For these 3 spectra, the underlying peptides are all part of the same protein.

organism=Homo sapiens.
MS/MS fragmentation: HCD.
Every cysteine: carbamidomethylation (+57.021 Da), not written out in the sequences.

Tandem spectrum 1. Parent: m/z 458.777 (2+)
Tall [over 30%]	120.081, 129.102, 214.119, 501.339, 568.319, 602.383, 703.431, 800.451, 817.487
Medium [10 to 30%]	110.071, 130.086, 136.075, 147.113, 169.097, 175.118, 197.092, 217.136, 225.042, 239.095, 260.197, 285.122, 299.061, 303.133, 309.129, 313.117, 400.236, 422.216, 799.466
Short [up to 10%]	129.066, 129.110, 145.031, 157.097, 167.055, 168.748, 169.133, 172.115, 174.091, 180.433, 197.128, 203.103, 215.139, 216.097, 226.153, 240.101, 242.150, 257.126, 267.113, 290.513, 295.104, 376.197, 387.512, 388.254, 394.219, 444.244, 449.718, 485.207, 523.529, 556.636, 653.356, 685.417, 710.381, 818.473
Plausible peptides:
  VNTTLQIK - secure
Labelled peaks: 129.102 y1-H2O, 130.086 y1-NH3, 147.113 y1, 197.092 b2-NH3, 197.128 internal-TL-H2O, 203.103 internal-TT, 214.119 b2, 215.139 internal-TL, 216.097 internal-NT, 242.150 internal-LQ, 260.197 y2, 388.254 y3, 400.236 y7-H2O 2+, 444.244 internal-TTLQ, 501.339 y4, 602.383 y5, 685.417 y6-H2O, 703.431 y6, 799.466 y7-H2O, 800.451 y7-NH3, 817.487 y7

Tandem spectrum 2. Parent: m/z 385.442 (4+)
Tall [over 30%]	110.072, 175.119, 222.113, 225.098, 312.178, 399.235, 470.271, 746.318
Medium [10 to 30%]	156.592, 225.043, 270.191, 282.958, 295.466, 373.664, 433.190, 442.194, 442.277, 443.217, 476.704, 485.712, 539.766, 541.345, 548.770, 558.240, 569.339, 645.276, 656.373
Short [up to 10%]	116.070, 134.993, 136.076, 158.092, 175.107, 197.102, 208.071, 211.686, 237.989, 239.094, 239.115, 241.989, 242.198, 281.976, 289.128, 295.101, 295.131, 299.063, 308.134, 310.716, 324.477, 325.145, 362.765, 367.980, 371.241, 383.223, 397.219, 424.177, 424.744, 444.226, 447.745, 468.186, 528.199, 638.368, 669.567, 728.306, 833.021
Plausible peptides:
  RLEAVSHTSDMHR - secure
Labelled peaks: 110.072 imm H, 156.592 y2 2+, 158.092 y1-NH3, 175.119 y1, 197.102 internal-SH-CO, 222.113 y3 2+, 225.098 internal-SH, 239.115 internal-HT, 242.198 a2, 270.191 b2, 295.131 y7 3+, 312.178 y2, 371.241 a3, 373.664 y6 2+, 397.219 b7 2+, 399.235 b3, 433.190 y7-H2O 2+, 442.194 y7 2+, 442.277 a4, 443.217 y3, 447.745 b8 2+, 470.271 b4, 476.704 y8-H2O 2+, 485.712 y8 2+, 539.766 b10-H2O 2+, 541.345 a5, 548.770 b10 2+, 558.240 y4, 569.339 b5, 638.368 b6-H2O, 645.276 y5, 656.373 b6, 728.306 y6-H2O, 746.318 y6

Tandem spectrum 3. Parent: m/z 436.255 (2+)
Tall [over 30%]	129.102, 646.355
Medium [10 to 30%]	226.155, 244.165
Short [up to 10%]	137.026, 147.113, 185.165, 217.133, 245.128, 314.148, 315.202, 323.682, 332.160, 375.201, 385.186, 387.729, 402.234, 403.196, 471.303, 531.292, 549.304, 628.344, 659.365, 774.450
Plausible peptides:
  PKPFSAPK - secure
Labelled peaks: 129.102 y1-H2O, 147.113 y1, 217.133 internal-PF-CO, 226.155 b2, 244.165 y2, 245.128 internal-PF, 314.148 internal-PFS-H2O, 315.202 y3, 323.682 y6 2+, 332.160 internal-PFS, 387.729 y7 2+, 402.234 y4, 403.196 internal-PFSA, 531.292 y5-H2O, 549.304 y5, 628.344 b6, 646.355 y6, 774.450 y7

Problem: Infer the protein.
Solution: Adenylyl cyclase-associated protein 1 (CAP1, Q01518).

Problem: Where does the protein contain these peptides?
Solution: RLEAVSHTSDMHR (17-29), PKPFSAPK (297-304), VNTTLQIK (357-364).

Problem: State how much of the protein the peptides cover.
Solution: The peptides cover 29 of the 475 residues, i.e. 6%.